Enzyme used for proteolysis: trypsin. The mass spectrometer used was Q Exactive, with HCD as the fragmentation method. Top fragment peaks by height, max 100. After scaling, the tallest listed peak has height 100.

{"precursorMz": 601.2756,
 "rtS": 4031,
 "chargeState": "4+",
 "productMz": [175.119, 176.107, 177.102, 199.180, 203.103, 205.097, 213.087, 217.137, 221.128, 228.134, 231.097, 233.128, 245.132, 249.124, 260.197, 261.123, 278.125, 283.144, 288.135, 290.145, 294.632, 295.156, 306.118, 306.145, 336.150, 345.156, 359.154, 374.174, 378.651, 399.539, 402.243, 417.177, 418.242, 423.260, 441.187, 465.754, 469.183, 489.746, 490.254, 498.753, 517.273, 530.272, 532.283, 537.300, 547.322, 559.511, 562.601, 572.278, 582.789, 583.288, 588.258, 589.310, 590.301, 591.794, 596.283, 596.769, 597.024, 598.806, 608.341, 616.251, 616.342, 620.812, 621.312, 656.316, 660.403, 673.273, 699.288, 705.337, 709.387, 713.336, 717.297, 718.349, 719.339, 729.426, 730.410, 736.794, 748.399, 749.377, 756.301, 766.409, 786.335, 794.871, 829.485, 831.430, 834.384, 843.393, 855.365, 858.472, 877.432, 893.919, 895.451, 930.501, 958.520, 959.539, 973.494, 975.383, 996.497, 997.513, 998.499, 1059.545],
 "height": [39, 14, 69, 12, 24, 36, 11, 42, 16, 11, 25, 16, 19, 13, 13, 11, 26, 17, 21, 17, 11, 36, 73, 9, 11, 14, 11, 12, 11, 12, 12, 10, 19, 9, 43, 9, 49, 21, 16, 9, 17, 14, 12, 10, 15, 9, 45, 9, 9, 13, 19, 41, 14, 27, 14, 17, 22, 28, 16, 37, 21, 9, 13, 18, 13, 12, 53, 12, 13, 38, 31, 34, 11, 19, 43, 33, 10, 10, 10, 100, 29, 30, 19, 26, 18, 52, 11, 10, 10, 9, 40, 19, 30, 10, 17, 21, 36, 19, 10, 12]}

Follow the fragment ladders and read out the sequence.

With a charge of 4+, the precursor at m/z 601.2756 amounts to 2401.073 Da as a neutral molecule.

Take water plus a proton (19.018) as the start and read the y series from the C-terminus:
y1 175.119: +156.101 = R
y2 290.145: +115.026 = D
y3 418.242: +128.097 = K
y4 532.283: +114.041 = N
y5 589.310: +57.027 = G
y6 718.349: +129.039 = E
y7 831.430: +113.081 = L/I
y8 930.501: +99.071 = V
y9 1059.545: +129.044 = E
Last y ion to whole peptide (MH+): 1342.54 = an unresolved gap

b series, N-terminal residue first, counted from a proton (1.007):
b? 306.118: +305.111 = an unresolved gap
b? 469.183: +163.065 = Y
b? 616.251: +147.068 = F
b? 717.297: +101.046 = T

Joining the ladders at b 717.297 and y 1059.545: 626.25 = an unresolved gap

So far the sequence reads {305.111}YFT{626.25}EVLEGNKDR, with masses in place of the unread parts. L = Leu or Ile.

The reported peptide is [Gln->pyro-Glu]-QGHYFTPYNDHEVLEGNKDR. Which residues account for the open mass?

- [Gln->pyro-Glu]-QGH: calculated 305.112, observed 305.111
- PYNDH: calculated 626.245, observed 626.25
Whole peptide: calculated 2401.072 Da, measured 2401.073.

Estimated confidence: almost certain
Explained peaks: y1 at 175.12; internal-FT-CO at 221.13; internal-PY-CO at 233.13; internal-FT at 249.12; internal-PY at 261.12; a3 at 278.13; y2 at 290.15; y5++ at 295.16; b3 at 306.12; b6++ at 359.15; y10+++ at 399.54; y3 at 418.24; a4 at 441.19; y8++ at 465.75; b4 at 469.18; y9++ at 530.27; y4 at 532.28; y14+++ at 562.60; y5-NH3 at 572.28; a5 at 588.26; y5 at 589.31; y15+++ at 596.28; prec-H2O++++ at 596.77; prec-NH3++++ at 597.02; y10++ at 598.81; b5 at 616.25; y11++ at 656.32; b6-H2O at 699.29; y12++ at 713.34; b6 at 717.30; y6 at 718.35; b12++ at 736.79; b13++ at 786.34; y13++ at 794.87; y7 at 831.43; y14-H2O++ at 834.38; y14++ at 843.39; y15++ at 893.92; y8 at 930.50; y9 at 1059.55